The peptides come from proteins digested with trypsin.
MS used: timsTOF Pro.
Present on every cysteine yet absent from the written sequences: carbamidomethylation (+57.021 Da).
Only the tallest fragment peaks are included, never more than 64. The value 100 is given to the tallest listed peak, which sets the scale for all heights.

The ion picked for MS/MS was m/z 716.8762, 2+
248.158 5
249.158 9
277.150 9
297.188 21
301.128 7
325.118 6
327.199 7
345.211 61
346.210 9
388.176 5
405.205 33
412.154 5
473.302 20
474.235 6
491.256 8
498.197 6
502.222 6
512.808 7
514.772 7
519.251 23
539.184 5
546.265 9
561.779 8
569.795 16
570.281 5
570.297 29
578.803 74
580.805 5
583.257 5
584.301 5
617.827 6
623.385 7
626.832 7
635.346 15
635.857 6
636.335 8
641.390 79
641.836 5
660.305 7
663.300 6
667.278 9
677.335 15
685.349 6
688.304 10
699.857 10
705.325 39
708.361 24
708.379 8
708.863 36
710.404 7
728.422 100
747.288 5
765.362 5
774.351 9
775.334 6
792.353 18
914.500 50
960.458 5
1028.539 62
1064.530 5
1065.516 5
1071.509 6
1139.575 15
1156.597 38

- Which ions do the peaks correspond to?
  {"248.158": "y2", "345.211": "y3", "473.302": "y4", "641.390": "y6", "728.422": "y7", "914.500": "y8", "1028.539": "y9", "514.772": "y9(2+)", "1156.597": "y10", "578.803": "y10(2+)", "635.346": "y11(2+)", "277.150": "b2", "405.205": "b3", "519.251": "b4", "705.325": "b5", "792.353": "b6", "960.458": "b8", "327.199": "y3-H2O", "623.385": "y6-H2O", "710.404": "y7-H2O", "1139.575": "y10-NH3", "569.795": "y10-H2O(2+)", "570.297": "y10-NH3(2+)", "626.832": "y11-NH3(2+)", "388.176": "b3-NH3", "502.222": "b4-NH3", "688.304": "b5-NH3", "774.351": "b6-H2O", "775.334": "b6-NH3", "1071.509": "b9-NH3", "584.301": "b10-H2O(2+)", "249.158": "a2", "491.256": "a4", "677.335": "a5", "708.361": "prec-NH3(2+)", "297.188": "int(PAK)", "301.128": "int(NW)", "708.863": "prec-NH3(2+) iso1"}

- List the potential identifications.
  YLQNWSPAKPTK
Conf.: 99%
Competing matches: none

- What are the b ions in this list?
  b2, b3, b4, b5, b6 and b8.